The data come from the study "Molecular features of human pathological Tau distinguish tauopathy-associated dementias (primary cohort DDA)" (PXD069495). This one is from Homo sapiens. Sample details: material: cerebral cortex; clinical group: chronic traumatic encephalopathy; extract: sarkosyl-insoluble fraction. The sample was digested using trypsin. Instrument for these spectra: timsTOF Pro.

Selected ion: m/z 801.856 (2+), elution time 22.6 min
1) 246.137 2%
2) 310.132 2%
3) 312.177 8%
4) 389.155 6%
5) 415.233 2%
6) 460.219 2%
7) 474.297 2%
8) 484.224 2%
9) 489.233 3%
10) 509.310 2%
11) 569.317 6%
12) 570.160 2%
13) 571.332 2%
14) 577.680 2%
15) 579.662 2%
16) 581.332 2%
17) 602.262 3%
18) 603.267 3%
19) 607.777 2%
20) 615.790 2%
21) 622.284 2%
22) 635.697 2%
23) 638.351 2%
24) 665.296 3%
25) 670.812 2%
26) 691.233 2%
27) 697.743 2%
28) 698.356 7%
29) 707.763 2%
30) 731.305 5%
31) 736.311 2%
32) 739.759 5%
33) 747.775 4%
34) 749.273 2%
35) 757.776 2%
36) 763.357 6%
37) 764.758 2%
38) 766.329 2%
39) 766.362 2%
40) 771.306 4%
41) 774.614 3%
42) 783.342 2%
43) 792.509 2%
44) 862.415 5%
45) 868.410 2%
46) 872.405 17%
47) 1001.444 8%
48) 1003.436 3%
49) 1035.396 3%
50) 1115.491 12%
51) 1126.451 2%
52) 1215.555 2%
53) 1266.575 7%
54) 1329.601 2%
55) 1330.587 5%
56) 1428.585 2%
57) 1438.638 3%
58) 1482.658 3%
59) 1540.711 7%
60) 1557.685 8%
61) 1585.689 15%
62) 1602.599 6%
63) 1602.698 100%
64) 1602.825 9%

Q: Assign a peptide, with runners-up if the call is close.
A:
  C[+71.0371]VDVNEC[+71.0371]ETGVHR	99%

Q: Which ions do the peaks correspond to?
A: y2 +HR 312.177 | y5 +TGV 569.317 | y6 +E 698.356 | y7 +C[+71.0371] 872.405 | y8 +E 1001.444 | y9 +N 1115.491 | y10²⁺ +V 607.777 | y11 +D 1329.601 | y11²⁺ 665.296 | b3 +C[+71.0371]VD 389.155 | b5 +VN 602.262 | b6 +E 731.305 | b12 1428.585 | p 1602.698

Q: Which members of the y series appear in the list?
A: y2, y5, y6, y7, y8, y9, y10 and y11.

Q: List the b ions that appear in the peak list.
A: b3, b5, b6 and b12.

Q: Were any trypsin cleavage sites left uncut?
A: Missed sites: 0.